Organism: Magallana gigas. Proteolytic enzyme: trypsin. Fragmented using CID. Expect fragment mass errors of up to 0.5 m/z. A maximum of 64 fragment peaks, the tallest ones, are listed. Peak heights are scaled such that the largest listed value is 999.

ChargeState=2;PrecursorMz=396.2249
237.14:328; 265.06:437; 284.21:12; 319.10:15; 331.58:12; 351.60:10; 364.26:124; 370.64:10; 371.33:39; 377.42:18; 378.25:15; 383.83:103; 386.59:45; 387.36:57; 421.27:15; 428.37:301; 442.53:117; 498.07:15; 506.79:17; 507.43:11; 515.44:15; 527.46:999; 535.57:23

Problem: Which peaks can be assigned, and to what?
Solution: 371.33 y3 | 428.37 y4 | 527.46 y5 | 265.06 b2 | 364.26 b3 | 237.14 a2 | 387.36 p-H2O++

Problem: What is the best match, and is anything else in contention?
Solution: TYVGPVR, probability 95%